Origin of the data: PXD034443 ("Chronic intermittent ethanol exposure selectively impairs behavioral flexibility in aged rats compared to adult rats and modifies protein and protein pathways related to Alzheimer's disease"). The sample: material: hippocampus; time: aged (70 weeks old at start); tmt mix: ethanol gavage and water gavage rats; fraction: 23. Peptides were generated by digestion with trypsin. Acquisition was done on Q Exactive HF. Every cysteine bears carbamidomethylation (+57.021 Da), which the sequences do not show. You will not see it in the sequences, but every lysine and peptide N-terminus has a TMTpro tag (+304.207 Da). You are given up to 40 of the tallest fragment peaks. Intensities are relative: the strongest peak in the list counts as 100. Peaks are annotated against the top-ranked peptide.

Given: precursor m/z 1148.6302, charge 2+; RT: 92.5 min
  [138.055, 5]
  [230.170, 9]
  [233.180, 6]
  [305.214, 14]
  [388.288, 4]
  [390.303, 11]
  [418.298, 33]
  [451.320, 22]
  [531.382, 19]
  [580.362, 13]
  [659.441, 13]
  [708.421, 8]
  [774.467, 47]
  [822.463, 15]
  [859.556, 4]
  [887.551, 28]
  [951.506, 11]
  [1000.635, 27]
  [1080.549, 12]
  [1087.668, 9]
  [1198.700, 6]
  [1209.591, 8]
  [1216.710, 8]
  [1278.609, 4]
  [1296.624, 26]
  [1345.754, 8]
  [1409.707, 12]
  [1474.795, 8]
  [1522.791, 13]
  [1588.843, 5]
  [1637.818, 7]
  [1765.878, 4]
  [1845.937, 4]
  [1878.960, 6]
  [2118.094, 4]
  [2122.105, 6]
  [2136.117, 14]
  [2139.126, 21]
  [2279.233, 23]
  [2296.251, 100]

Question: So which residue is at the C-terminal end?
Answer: Lysine (K).

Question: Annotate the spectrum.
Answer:
* 305.214 = cleaved tag
* 390.303 = a1+
* 418.298 = b1+
* 451.320 = y1+
* 531.382 = b2+
* 580.362 = y2+
* 659.441 = b3+
* 708.421 = y3+
* 774.467 = b4+
* 822.463 = y4+
* 859.556 = a5+
* 887.551 = b5+
* 951.506 = y5+
* 1000.635 = b6+
* 1080.549 = y6+
* 1087.668 = b7+
* 1198.700 = b8-H2O+
* 1209.591 = y7+
* 1216.710 = b8+
* 1278.609 = y8-H2O+
* 1296.624 = y8+
* 1345.754 = b9+
* 1409.707 = y9+
* 1474.795 = b10+
* 1522.791 = y10+
* 1588.843 = b11+
* 1637.818 = y11+
* 1765.878 = y12+
* 1845.937 = b13+
* 1878.960 = y13+
* 2296.251 = precursor+

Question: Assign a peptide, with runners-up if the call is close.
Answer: LLQDLLSEEENQEK
Match probability: 99%

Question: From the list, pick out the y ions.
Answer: y1, y2, y3, y4, y5, y6, y7, y8, y9, y10, y11, y12 and y13.